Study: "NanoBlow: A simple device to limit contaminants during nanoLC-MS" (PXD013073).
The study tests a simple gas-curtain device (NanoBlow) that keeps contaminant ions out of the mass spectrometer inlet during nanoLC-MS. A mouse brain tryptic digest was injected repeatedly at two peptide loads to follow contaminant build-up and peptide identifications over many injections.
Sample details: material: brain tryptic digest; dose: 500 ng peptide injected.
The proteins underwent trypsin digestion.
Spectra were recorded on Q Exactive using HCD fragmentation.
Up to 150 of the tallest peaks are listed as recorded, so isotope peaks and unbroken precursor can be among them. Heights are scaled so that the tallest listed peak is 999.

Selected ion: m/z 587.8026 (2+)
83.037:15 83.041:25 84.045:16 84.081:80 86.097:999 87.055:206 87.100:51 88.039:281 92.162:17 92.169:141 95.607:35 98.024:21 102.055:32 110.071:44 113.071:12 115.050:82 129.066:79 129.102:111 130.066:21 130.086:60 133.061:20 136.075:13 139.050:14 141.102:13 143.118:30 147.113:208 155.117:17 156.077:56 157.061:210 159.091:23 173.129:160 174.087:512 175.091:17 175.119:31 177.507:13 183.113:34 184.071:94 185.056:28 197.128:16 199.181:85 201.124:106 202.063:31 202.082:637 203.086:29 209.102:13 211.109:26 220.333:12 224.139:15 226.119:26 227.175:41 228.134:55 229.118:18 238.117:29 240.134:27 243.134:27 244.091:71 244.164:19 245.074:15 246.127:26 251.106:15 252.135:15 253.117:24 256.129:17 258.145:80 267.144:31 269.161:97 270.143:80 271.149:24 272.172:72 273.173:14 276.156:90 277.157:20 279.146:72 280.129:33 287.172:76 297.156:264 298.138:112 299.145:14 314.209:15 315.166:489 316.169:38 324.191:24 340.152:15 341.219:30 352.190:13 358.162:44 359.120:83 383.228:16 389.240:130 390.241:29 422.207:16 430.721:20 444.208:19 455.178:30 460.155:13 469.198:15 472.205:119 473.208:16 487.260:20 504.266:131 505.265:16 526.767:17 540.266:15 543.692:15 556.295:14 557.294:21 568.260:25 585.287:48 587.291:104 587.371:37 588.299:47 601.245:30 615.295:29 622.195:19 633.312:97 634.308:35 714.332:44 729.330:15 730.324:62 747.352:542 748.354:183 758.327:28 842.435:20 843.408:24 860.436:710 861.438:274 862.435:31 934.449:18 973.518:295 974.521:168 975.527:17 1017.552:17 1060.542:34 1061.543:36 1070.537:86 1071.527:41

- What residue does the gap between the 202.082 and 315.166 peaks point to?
  Taking the difference yields 113.084, in agreement with leucine or isoleucine (L/I), residue mass 113.084.

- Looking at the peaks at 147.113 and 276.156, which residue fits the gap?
  The gap equals 129.043 and corresponds to glutamate (E), which has a residue mass of 129.043.

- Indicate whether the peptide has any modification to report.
  Modifications to report: none.

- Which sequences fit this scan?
  NSLLNEDLEK (confidence 99%)

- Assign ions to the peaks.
  Imm-E-H2O: 84.05
Imm-K-NH3: 84.08
Imm-L/I: 86.10
a1: 87.06
Imm-L/I M+1: 87.10
Imm-D: 88.04
Imm-E: 102.06
y1-H2O: 129.10
y1-NH3: 130.09
y1: 147.11
int SL-CO: 173.13
a2: 174.09
a2 M+1: 175.09
int SL-H2O: 183.11
b2-H2O: 184.07
b2-NH3: 185.06
int LL-CO: 199.18
int SL: 201.12
b2: 202.08
b2 M+1: 203.09
int LL: 227.18
int LN: 228.13
int DL: 229.12
int LE: 243.13
int NE: 244.09
int ED: 245.07
y2-H2O: 258.15
y2: 276.16
y2 M+1: 277.16
a3: 287.17
b3-H2O: 297.16
b3-NH3: 298.14
b3-NH3 M+1: 299.15
int SLL: 314.21
b3: 315.17
b3 M+1: 316.17
int EDL-H2O: 340.15
int LLN: 341.22
int EDL: 358.16
int NED: 359.12
y3: 389.24
y3 M+1: 390.24
y7-NH3++: 422.21
y7++: 430.72
int LNED: 472.21
int LNED M+1: 473.21
y8++: 487.26
y4: 504.27
y4 M+1: 505.27
y5-H2O: 615.30
y5: 633.31
y6-NH3: 730.32
y6: 747.35
y6 M+1: 748.35
y7-NH3: 843.41
y7: 860.44
y7 M+1: 861.44
y7 M+2: 862.44
y8: 973.52
y8 M+1: 974.52
y8 M+2: 975.53
y9: 1060.54
y9 M+1: 1061.54

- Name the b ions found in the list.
  b2 and b3.

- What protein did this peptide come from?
  Protein kinase C and casein kinase substrate in neurons protein 1 (Pacsin1, Q61644), residues 100 to 109.

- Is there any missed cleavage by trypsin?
  Zero missed sites.

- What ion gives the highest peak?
  Assignment for m/z 86.097: Imm-L/I, i.e. the immonium ion of leucine or isoleucine.